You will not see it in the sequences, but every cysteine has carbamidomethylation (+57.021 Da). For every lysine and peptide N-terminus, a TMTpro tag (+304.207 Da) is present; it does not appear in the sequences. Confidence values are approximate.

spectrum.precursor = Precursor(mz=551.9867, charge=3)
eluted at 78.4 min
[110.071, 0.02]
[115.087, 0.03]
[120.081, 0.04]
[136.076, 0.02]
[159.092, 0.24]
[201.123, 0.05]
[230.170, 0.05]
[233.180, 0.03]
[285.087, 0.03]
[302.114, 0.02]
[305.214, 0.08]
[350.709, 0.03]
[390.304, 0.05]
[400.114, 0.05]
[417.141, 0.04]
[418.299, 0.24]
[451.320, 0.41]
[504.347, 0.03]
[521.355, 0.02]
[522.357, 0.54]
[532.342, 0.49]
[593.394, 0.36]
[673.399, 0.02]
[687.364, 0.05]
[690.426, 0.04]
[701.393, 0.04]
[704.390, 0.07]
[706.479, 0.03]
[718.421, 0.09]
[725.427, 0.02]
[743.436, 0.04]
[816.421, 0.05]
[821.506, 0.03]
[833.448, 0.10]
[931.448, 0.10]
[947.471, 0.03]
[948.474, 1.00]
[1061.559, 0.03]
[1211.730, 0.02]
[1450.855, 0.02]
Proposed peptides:
* INWDDLAAK, high
Theoretical neutral mass: 1652.9383 Da | Error: -0.0 ppm | Intensity explained: 86% | Bond coverage: 8 of 8 | Taxon: Rattus norvegicus | Order not shown by the fragments: none
Peaks accounted for:
* 451.320 = y1
* 522.357 = y2
* 593.394 = y3
* 706.479 = y4
* 821.506 = y5
* 418.299 = b1
* 532.342 = b2
* 718.421 = b3
* 833.448 = b4
* 948.474 = b5
* 1061.559 = b6
* 701.393 = b3-17
* 816.421 = b4-17
* 931.448 = b5-17
* 390.304 = a1
* 504.347 = a2
* 690.426 = a3
* 302.114 = internal-WD
* 417.141 = internal-WDD
* 159.092 = imm(W)
* 305.214 = whole tag

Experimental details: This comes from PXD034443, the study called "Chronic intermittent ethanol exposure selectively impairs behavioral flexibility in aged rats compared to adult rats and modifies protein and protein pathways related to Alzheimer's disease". Source organism: Rattus norvegicus. The sample: material: hippocampus; time: aged (70 weeks old at start); tmt mix: ethanol gavage and water gavage rats; fraction: 8. Protein digestion was performed with trypsin. Acquired on Q Exactive HF.